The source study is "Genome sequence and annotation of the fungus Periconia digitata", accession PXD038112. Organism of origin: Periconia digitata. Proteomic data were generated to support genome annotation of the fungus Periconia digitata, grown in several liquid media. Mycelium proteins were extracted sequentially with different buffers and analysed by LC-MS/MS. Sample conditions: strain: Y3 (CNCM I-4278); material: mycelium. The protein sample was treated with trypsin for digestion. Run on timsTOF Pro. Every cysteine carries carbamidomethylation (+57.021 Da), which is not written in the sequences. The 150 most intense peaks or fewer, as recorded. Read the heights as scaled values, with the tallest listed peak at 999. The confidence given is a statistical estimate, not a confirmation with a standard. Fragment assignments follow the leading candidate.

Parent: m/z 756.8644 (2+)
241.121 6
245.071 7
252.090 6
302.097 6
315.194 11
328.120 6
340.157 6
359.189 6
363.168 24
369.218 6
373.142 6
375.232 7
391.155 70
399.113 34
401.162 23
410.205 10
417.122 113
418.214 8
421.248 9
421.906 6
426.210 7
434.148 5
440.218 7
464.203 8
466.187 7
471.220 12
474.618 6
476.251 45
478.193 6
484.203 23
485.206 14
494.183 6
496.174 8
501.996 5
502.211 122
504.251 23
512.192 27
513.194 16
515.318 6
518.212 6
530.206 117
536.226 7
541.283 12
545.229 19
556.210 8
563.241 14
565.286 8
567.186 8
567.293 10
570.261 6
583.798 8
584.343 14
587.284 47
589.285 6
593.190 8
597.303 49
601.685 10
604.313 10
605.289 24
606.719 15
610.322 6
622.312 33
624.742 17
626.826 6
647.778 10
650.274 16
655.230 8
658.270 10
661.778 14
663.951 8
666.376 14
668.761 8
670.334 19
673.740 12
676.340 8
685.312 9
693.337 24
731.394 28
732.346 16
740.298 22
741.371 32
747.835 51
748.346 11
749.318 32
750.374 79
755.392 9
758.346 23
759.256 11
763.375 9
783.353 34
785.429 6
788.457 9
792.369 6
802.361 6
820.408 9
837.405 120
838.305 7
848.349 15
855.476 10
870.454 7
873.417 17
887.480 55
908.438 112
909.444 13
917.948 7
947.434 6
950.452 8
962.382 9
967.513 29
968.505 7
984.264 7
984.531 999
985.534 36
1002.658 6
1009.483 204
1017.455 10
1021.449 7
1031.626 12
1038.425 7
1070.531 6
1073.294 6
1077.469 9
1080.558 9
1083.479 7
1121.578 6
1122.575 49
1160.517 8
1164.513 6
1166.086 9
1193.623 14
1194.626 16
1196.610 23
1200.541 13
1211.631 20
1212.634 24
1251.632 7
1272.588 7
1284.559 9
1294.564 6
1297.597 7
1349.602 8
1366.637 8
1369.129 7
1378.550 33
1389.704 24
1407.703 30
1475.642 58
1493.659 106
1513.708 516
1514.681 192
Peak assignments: 565.286 y5 | 622.312 y6 | 750.374 y8 | 837.405 y9 | 908.438 y10 | 1009.483 y11 | 1122.575 y12 | 1193.623 y13 | 597.303 y13²⁺ | 391.155 b4 | 504.251 b5 | 605.289 b6 | 1077.469 b12 | 1366.637 b15 | 604.313 y6-H2O | 410.205 y9-H2O²⁺ | 373.142 b4-H2O | 587.284 b6-H2O | 802.361 b9-H2O | 873.417 b10-H2O | 476.251 a5 | 748.346 parent-NH3²⁺ | 909.444 y10 13C | 1194.626 y13 13C
Sequences that fit:
- FDGAITASGAGEFAAK (90%)
Molecular formula: C67H101N17O23
Calculated monoisotopic mass: 1511.7256 Da
Mass error: -7.5 ppm
Bond coverage: 10 of 15
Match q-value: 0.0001
Termini: one end was not made by the enzyme
Order not fixed by the main ion series: F1-G3, G9-A10, F13-A15